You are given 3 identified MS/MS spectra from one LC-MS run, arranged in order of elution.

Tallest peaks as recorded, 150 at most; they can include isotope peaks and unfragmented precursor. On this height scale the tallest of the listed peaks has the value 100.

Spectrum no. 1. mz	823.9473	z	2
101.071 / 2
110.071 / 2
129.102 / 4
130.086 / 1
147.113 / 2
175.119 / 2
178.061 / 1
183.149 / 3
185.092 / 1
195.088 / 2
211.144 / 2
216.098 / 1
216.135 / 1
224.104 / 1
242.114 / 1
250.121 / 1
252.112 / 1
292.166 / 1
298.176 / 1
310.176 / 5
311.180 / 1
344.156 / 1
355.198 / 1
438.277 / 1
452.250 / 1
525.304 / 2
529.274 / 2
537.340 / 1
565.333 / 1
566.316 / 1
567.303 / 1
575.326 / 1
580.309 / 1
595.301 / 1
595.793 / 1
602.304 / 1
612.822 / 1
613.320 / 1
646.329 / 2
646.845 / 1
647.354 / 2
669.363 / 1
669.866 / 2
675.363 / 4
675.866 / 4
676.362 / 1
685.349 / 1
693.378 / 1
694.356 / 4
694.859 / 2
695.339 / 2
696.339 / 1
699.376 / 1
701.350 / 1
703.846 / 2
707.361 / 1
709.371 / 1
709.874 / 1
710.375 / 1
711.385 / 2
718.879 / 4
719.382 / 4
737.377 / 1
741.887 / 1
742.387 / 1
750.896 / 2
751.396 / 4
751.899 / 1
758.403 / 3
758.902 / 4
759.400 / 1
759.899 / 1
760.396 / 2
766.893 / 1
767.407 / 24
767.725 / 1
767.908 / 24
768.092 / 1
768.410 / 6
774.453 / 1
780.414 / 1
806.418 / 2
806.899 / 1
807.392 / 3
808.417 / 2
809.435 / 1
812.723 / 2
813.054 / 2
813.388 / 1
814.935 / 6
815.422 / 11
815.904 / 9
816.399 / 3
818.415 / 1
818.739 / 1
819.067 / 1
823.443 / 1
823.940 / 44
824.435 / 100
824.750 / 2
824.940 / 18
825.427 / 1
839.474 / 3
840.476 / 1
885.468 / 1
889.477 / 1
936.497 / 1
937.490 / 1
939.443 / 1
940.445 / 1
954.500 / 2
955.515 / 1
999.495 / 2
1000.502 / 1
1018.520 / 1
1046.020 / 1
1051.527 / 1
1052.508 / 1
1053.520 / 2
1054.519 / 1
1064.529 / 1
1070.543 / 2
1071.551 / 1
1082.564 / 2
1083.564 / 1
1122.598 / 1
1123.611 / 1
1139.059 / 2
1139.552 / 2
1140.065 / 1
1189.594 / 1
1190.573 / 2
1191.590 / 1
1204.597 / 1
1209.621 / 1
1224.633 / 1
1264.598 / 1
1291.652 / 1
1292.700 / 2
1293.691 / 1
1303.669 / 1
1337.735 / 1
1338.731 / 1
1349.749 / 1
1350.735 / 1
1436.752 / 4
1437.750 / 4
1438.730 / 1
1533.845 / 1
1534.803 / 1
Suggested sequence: IPSGPIQDKWSKYK
Estimated confidence: secure
Bonds covered: 13 of 13 | Source protein: succinate dehydrogenase (Amuc_0985, B2UQS9)
Interpreted peaks: imm Q (101.071); y1-H2O (129.102); y1-NH3 (130.086); y1 (147.113); a2 (183.149); int. PS (185.092); b2 (211.144); int. SK (216.135); int. PSG-H2O (224.104); int. PSG (242.114); y2-H2O (292.166); b3 (298.176); y2 (310.176); y2 13C (311.180); b4 (355.198); b5 (452.250); y4 (525.304); a6 (537.340); b6 (565.333); int. PSGPIQ (580.309); b12²⁺ (669.363); b12²⁺ 13C (669.866); y11²⁺ (675.363); y11²⁺ 13C (675.866); y5-H2O (693.378); y5-NH3 (694.356); y12-H2O²⁺ (709.874); y12-H2O²⁺ 13C (710.375); y5 (711.385); y12²⁺ (718.879); y12²⁺ 13C (719.382); b13-H2O²⁺ (741.887); b13-NH3²⁺ (742.387); b13²⁺ (750.896); b13²⁺ 13C (751.396); b13²⁺ 13C2 (751.899); y13-H2O²⁺ (758.403); y13-H2O²⁺ 13C (758.902); y13-H2O²⁺ 13C2 (759.400); y13-H2O²⁺ 13C3 (759.899); y13²⁺ (767.407); y13²⁺ 13C (767.908); y13²⁺ 13C2 (768.410); b8 (808.417); y6 (839.474); y6 13C (840.476); y7 (954.500); y8 (1082.564); y8 13C (1083.564); b10 (1122.598); b10 13C (1123.611); b11 (1209.621); y10 (1292.700); y12 (1436.752); y12 13C (1437.750)

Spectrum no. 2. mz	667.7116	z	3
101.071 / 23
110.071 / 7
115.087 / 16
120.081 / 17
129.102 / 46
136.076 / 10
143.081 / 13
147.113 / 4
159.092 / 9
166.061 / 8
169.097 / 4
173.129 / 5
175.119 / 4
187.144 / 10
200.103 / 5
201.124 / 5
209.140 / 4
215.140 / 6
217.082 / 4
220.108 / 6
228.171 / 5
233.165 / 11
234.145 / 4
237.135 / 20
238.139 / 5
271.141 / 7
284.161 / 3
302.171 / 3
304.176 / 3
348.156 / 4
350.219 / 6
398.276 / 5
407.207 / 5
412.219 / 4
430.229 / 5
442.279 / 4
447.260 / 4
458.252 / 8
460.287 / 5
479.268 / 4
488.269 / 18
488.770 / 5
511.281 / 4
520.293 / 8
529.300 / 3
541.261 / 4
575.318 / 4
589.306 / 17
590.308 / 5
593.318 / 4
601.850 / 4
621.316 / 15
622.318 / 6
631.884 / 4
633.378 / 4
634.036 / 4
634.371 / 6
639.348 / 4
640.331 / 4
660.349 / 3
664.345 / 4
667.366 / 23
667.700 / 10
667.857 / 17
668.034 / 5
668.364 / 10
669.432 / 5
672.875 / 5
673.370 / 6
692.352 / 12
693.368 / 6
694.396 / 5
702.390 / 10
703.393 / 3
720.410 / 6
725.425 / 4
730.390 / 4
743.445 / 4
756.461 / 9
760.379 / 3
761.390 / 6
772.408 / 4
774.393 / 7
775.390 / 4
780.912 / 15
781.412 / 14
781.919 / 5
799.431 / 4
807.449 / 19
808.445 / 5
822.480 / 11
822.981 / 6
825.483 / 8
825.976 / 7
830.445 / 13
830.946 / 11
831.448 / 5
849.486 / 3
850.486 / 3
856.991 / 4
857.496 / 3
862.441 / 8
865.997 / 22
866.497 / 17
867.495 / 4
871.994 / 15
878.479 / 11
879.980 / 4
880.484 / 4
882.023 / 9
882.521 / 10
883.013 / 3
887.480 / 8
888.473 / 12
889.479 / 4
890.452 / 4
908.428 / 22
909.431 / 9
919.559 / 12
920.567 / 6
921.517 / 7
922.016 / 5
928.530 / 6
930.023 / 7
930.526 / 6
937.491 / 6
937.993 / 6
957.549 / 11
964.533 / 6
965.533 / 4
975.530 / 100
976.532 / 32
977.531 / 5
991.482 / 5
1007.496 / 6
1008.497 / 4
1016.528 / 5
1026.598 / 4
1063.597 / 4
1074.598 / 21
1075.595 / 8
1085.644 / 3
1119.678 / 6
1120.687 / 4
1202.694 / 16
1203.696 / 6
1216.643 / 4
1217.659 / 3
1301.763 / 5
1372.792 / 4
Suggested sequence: AAQSGTIAVKVPASSLLMTR
Estimated confidence: secure
Bonds covered: 15 of 19 | Source protein: Alpha-1,3-galactosidase B (glaB, B2UNU8)
Interpreted peaks: imm Q (101.071); a2 (115.087); b2 (143.081); y1 (175.119); b3 (271.141); int. AVKV (398.276); y3 (407.207); y9-H2O²⁺ (479.268); y9²⁺ (488.269); y9²⁺ 13C (488.770); y4 (520.293); y11²⁺ (601.850); y5 (633.378); y6 (720.410); y14²⁺ (743.445); b9 (799.431); y16²⁺ (822.480); y16²⁺ 13C (822.981); y17-H2O²⁺ (856.991); y17-H2O²⁺ 13C (857.496); y17²⁺ (865.997); y17²⁺ 13C (866.497); y8 (878.479); y18-NH3²⁺ (921.517); y18-NH3²⁺ 13C (922.016); y18²⁺ (930.023); y18²⁺ 13C (930.526); y9 (975.530); y9 13C (976.532); y9 13C2 (977.531); b11 (1026.598); y10 (1074.598); y10 13C (1075.595); y11 (1202.694); y11 13C (1203.696); y12 (1301.763); y13 (1372.792)
Another precursor seems to contribute: FAEVLNSMPAVR, 2+, precursor 667.35. Ions: b3 (348.156); y4 (442.279); y6 (660.349); y7 (774.393); y8 (887.480)

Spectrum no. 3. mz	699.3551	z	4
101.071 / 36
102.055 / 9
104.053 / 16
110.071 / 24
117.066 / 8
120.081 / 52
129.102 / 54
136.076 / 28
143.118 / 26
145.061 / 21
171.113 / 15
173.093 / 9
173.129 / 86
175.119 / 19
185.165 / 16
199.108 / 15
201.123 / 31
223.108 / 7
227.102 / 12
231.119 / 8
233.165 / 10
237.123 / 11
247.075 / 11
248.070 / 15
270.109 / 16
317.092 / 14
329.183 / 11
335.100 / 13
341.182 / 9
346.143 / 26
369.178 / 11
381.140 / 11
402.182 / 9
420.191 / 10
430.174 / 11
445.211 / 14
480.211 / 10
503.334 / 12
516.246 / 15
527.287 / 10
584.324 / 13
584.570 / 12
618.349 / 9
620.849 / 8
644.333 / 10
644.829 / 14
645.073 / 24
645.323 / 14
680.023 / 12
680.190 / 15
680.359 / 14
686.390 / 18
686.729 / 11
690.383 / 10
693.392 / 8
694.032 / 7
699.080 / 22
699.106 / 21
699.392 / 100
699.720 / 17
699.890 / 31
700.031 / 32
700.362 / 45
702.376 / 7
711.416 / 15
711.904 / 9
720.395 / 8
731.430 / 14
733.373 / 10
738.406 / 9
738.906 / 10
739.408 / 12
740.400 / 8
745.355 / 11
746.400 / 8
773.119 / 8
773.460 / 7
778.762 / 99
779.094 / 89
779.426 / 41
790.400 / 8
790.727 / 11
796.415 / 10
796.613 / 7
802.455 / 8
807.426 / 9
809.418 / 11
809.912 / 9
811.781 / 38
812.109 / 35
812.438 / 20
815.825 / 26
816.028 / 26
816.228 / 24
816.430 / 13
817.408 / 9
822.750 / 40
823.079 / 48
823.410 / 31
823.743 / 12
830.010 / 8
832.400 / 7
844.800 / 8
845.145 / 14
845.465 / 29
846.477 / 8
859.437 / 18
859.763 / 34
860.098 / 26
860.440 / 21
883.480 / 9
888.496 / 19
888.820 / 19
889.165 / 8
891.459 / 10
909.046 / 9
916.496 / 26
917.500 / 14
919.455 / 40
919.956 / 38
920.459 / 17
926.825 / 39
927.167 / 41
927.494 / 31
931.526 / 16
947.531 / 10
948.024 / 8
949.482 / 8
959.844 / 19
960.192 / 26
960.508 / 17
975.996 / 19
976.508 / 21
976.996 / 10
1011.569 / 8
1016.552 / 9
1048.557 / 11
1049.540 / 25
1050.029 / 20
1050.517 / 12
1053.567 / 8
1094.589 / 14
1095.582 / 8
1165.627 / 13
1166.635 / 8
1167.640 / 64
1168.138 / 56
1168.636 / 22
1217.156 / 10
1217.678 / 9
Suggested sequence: TVQPGDVFIGYKSDSFHANGWSLIR
Estimated confidence: secure
Bonds covered: 14 of 24 | Source protein: Phosphoribosylformylglycinamidine cyclo-ligase (Amuc_0457, B2UNI3)
Interpreted peaks: imm Q (101.071); imm H (110.071); imm F (120.081); imm Y (136.076); a2 (173.129); y1 (175.119); b2 (201.123); int. PGD (270.109); b3 (329.183); int. PGDV (369.178); int. PGDVF (516.246); y9²⁺ (527.287); y11²⁺ (644.333); b12-NH3²⁺ (644.829); y6 (731.430); y13²⁺ (745.355); y21³⁺ (790.400); y14²⁺ (809.418); y14²⁺ 13C (809.912); y22³⁺ (822.750); y22³⁺ 13C (823.079); y22³⁺ 13C2 (823.410); y22³⁺ 13C3 (823.743); y7 (845.465); y8 (916.496); y8 13C (917.500); y16²⁺ (919.455); y16²⁺ 13C (919.956); y16²⁺ 13C2 (920.459); y17²⁺ (975.996); y18²⁺ (1049.540); y9 (1053.567)

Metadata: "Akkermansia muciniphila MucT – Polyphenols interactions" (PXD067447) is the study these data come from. The specimen is from Akkermansia muciniphila ATCC BAA-835. Recorded for this sample: strain: MucT (ATCC BAA-835); material: cells; medium: basal medium; treatment: vehicle control; time: 12 h. The digesting enzyme was trypsin. These are HCD spectra acquired on Orbitrap Exploris 480.